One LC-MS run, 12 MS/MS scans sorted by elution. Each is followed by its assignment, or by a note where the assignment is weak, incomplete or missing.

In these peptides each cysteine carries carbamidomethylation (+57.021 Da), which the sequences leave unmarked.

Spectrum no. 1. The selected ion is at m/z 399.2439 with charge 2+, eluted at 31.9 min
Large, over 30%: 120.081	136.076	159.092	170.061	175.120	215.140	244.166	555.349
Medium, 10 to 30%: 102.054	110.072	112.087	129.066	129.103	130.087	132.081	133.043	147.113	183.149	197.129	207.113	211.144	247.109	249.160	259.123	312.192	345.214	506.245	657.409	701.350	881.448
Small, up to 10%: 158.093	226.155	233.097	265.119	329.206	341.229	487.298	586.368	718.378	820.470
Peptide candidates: {"EIPLTPK": "85%"}
Modified residues: none | Theoretical neutral mass: 796.4695 Da | Precursor error: +4.7 ppm | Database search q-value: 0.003
Labelled peaks: y1 +K at 147.113, y2 +P at 244.166, y3 +T at 345.214, y5 +PL at 555.349, y1-H2O at 129.103, y1-NH3 at 130.087, y2-H2O at 226.155, a1 at 102.054, a2 at 215.140, a3 at 312.192

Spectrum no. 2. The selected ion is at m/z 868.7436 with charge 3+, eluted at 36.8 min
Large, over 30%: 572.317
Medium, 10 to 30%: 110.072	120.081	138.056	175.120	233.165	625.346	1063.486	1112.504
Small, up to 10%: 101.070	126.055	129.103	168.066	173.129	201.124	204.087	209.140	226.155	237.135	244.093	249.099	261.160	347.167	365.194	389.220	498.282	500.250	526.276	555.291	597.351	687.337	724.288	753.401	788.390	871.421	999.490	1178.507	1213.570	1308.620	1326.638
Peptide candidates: no confident match
Seems to contain ions of: FIQHVQDEDLTVDGAM[+15.9949]TDPKGDR (3+), giving y1 at 175.120, b2 at 261.160, y3 at 347.167, b3 at 389.220, b4 at 526.276, y5 at 572.317, b5 at 625.346, y6 at 687.337, b6 at 753.401, y7 at 788.390, y10 at 1063.486, b9 at 1112.504, y11 at 1178.507, b11 at 1326.638

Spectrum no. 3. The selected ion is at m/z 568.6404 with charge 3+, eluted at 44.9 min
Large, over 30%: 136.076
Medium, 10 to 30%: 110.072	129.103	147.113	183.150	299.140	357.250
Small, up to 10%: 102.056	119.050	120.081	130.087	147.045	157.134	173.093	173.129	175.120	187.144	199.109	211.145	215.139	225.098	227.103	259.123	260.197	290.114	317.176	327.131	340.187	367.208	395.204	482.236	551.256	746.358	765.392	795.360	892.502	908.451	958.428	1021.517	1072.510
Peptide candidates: {"YYSGIHSSPEIIPIK": "50%"}
Labelled peaks: y1 +K at 147.113, y2 +I at 260.197, y3 +P at 357.250, b2 +YY at 327.131, y1-H2O at 129.103, y1-NH3 at 130.087, a2 at 299.140, internal IP-CO at 183.150, internal PE-CO at 199.109, internal IP at 211.145, internal HS at 225.098, internal PE at 227.103, internal PEI at 340.187, internal SGIH at 395.204, E immonium at 102.056, H immonium at 110.072, Y immonium at 136.076

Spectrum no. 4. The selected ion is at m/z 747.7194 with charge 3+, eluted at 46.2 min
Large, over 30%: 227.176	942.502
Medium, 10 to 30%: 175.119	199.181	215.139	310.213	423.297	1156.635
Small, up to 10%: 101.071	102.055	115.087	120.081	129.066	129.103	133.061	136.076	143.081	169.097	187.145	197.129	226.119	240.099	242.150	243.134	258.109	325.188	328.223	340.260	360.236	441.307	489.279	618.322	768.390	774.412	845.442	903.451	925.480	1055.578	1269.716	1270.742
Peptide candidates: {"AAVLEQEIGAEQVEEDNLKR": "85%"}
Modified residues: none | Theoretical neutral mass: 2240.1285 Da | Precursor error: +3.5 ppm | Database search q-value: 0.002
Labelled peaks: y1 +R at 175.119, y6 at 774.412, y7 +E at 903.451, b2 +AA at 143.081, b3 +V at 242.150, a2 at 115.087, Q immonium at 101.071, E immonium at 102.055
Probably mixed in: IIITIPAGVEEGKR (2+), giving b2 at 227.176, b3 at 340.260, y3 at 360.236, b4 at 441.307, y4 at 489.279, y5 at 618.322, y9 at 942.502, y10 at 1055.578, y11 at 1156.635, y12 at 1269.716

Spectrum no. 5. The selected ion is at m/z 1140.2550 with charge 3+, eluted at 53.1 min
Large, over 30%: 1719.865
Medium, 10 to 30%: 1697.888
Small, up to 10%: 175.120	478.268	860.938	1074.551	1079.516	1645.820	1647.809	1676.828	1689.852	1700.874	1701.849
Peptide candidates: none found

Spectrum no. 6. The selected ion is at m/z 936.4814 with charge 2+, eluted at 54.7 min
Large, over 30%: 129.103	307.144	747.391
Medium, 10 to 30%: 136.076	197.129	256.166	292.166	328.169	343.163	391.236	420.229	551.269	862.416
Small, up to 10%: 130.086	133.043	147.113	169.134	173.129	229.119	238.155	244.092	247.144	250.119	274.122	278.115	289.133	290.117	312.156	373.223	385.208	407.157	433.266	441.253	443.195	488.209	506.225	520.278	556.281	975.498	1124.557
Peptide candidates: unknown
Seems to contain ions of: YKVENYVLDPVMICK (2+), giving y1 at 147.113, b2 at 292.166, y2 at 307.144, b3 at 391.236, y3 at 420.229, b4 at 520.278, y4 at 551.269, y6 at 747.391, y7 at 862.416, y8 at 975.498, b9 at 1124.557

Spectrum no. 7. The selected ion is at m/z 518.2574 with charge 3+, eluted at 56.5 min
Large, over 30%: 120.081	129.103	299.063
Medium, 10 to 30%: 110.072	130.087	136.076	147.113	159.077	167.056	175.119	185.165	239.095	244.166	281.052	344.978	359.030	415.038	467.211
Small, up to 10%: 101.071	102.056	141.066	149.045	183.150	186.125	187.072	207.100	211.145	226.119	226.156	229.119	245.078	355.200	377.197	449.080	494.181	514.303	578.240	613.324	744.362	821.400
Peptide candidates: no confident match

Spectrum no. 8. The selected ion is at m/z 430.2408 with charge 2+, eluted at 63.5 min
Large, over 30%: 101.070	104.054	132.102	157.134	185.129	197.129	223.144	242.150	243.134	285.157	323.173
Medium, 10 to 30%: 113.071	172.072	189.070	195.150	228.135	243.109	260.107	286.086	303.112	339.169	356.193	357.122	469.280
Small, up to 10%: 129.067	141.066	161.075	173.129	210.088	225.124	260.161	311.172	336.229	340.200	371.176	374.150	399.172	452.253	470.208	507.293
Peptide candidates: {"ALLNGMQL": "55%", "AIINGMQL": "20%"}
The sequence fits with Ile and with Leu.
Labelled peaks, assuming the first: y1 +L at 132.102, y2 +Q at 260.161, b2 +AL at 185.129, b5 +LNG at 469.280, y2-H2O at 242.150, y2-NH3 at 243.134, b5-NH3 at 452.253, a2 at 157.134, internal LNG at 285.157, internal NGM at 303.112, Q immonium at 101.070, M immonium at 104.054

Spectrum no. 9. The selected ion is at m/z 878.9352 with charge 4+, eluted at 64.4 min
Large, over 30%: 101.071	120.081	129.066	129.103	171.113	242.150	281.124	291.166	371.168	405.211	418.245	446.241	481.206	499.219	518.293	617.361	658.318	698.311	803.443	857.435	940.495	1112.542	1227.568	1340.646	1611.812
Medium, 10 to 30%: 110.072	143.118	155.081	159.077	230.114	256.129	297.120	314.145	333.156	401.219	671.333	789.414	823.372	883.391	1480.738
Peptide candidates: {"IGAFGLTEPGAGTDAQGQQTTAVLDGDHWVLNGSK as its M+1 isotope": "90%"}
Modified residues: none | Theoretical neutral mass: 3510.7015 Da
Labelled peaks: y3 +GSK at 291.166, y4 +N at 405.211, y5 +L at 518.293, y6 +V at 617.361, y7 +W at 803.443, y8 +H at 940.495, y10 +GD at 1112.542, y11 +D at 1227.568, y12 +L at 1340.646, y15 +TAV at 1611.812, b2 +IG at 171.113, b3 +A at 242.150, b5 +FG at 446.241, b8 +LTE at 789.414, y1-H2O at 129.103, a2 at 143.118, a5 at 418.245, internal GA at 129.066, internal PG at 155.081, internal GT at 159.077, internal QT at 230.114, internal QGQ at 314.145, internal GAFG at 333.156, internal PGAGTD at 499.219, Q immonium at 101.071, H immonium at 110.072, F immonium at 120.081

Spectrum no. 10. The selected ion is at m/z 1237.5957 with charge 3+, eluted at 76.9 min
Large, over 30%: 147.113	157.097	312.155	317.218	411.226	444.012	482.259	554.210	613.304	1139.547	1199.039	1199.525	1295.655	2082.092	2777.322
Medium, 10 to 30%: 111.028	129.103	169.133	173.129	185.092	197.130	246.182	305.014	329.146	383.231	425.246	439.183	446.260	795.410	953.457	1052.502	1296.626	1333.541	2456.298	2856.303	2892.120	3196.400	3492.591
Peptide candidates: unidentified

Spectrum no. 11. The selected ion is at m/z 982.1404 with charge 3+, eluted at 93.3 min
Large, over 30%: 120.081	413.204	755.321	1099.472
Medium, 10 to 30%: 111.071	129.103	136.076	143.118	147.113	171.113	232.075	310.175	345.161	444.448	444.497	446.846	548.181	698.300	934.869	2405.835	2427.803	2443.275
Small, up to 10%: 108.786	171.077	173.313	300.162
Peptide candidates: {"AKDLLDAFSDPSIDMILCAIGGDDTYK": "60%"}
Labelled peaks: y1 +K at 147.113, y2 +Y at 310.175, y6 at 698.300, y7 +G at 755.321, y10 +CAI at 1099.472, y1-H2O at 129.103, internal IG-CO at 143.118, internal IG at 171.113, internal CA at 232.075, internal LCA at 345.161, internal DPSI at 413.204, F immonium at 120.081, Y immonium at 136.076

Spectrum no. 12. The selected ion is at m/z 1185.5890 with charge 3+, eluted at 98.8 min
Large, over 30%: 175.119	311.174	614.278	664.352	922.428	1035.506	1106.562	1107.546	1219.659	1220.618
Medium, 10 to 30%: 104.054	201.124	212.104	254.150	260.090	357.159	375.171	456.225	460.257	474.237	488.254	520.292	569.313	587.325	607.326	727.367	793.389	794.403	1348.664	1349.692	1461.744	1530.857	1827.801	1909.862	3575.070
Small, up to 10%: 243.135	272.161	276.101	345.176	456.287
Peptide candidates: unidentified
Seems to contain ions of: VTAMALPNVSTDILSMGMSGDLEIAIEEGSTMLR (3+), giving y1 at 175.119, b2 at 201.124, b3 at 272.161, b5 at 474.237, y4 at 520.292, b6 at 587.325, y5 at 607.326, y7 at 793.389, y8 at 922.428

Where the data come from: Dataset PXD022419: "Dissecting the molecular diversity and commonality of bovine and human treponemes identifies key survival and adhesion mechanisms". Cell pellets lysed in SDS/DTT with heating and sonication, FASP digestion with trypsin, desalted; nanoLC on a 50 cm C18 column with a 90 min gradient; Q Exactive data-dependent top-10 HCD. Sample details: material: cell pellet. Digested with trypsin. Mass spectrometer: Q Exactive.